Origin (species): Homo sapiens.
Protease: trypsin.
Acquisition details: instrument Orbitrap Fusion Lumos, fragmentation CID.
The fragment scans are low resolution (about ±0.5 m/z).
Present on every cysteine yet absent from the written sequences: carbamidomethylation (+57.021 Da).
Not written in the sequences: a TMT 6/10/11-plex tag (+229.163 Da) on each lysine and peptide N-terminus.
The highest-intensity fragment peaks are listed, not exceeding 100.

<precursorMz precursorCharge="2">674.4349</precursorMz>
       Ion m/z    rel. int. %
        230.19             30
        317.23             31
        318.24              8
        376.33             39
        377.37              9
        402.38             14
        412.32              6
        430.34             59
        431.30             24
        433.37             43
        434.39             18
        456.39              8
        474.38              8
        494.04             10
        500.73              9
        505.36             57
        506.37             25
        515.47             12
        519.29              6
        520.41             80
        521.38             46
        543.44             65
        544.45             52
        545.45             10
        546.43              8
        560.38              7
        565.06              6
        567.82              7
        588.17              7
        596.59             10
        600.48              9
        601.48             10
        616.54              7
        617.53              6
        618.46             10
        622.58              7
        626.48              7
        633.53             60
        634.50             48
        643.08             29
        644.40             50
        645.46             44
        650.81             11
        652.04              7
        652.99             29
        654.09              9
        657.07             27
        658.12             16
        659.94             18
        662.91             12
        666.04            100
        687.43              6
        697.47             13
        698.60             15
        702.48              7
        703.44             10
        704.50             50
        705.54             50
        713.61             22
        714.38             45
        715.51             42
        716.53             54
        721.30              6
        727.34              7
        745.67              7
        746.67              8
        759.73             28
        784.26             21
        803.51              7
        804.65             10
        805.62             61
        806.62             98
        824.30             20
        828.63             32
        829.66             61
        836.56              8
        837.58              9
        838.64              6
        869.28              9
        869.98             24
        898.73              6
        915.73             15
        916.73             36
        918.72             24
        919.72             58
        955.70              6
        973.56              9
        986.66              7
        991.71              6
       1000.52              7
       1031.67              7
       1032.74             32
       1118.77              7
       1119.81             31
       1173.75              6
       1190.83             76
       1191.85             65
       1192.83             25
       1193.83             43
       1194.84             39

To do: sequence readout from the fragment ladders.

The precursor sits at m/z 674.4349 with charge 2+, so the neutral mass is 1346.855 Da.

y ladder, starting at 19.018 for water plus a proton, read from the C-terminus:
y1 376.33: +357.31 = K(+229.16)
y2 433.37: +57.04 = G
y3 520.41: +87.04 = S
y4 633.53: +113.12 = L/I
y5 704.50: +70.97 = A
y6 805.62: +101.12 = T
y7 918.72: +113.10 = L/I
y8 1031.67: +112.95 = L/I
What is left from the last y ion to MH+: 316.19 = S with the terminal +229.16

b-ion series, N-terminus onward, starting at 1.007 (a proton):
b1 317.23: +316.22 = S with the terminal +229.16
b2 430.34: +113.11 = L/I
b3 543.44: +113.10 = L/I
b4 644.40: +100.96 = T
b6 828.63: +184.23 = a gap consistent with A + L/I, or P + S
b7 915.73: +87.10 = S
Going from the last b ion to the whole peptide (MH+ minus water): 414.12 = a gap consistent with G + K(+229.16)

The spectrum matches SLLTALSGK, whose calculated mass is 1346.854 Da. The ladders do not distinguish L from I.

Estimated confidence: 99%
Fragment matches: b1 317.23; y1 376.33; y1 iso1 377.37; a2 402.38; b2-H2O 412.32; b2 430.34; b2 iso1 431.30; y2 433.37; a3 515.47; y3 520.41; b3 543.44; b4-H2O 626.48; y4 633.53; b4 644.40; b5-H2O 697.47; y5 704.50; y6 805.62; b6 828.63; b7 915.73; y7 918.72; y8 1031.67